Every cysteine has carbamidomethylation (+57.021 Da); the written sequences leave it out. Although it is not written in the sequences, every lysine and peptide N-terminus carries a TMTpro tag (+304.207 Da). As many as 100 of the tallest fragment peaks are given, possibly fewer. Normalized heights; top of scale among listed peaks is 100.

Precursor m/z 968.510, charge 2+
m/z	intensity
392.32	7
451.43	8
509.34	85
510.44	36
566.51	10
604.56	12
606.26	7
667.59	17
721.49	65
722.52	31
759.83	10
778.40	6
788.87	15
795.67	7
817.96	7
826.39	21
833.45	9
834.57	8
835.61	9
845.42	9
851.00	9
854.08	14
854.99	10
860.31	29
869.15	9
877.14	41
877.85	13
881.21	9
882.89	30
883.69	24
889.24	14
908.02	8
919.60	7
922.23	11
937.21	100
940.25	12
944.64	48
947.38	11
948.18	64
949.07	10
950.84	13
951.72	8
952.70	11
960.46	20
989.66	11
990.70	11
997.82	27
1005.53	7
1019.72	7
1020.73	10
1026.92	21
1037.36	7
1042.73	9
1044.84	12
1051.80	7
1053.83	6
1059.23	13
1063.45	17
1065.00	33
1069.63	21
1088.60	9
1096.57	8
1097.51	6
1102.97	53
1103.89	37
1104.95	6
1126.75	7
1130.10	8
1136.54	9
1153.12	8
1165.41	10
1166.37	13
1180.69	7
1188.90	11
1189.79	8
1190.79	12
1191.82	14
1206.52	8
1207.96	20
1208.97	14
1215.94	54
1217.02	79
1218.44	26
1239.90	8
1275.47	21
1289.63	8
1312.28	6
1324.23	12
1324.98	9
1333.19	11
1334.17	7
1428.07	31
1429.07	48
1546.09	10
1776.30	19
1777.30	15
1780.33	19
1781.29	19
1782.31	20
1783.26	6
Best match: SGPSLNELIPDGYNR
Assignment confidence: 99%
Other possibilities: nothing close
PTMs: only the fixed ones
Elemental formula: C78[13C]7H135N21[15N]2O28
Calculated monoisotopic mass: 1935.0022 Da
Share of listed intensity explained: 23%
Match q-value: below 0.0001
Precursor neutral mass: 1935.005 Da
Annotation:
b1	392.32
y4	509.34
y4 isotope	510.44
y6	721.49
y6 isotope	722.52
b7	989.66
b8	1102.97
b8 isotope	1103.89
y10	1190.79
b9	1215.94
b11	1428.07

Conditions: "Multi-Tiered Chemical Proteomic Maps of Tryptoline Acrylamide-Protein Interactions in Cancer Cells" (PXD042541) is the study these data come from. Biological source: Homo sapiens. The sample: strain: Ramos; material: cells. The proteins underwent trypsin digestion. Peptides were fragmented with CID. MS2 resolution: low (0.5 m/z tolerance).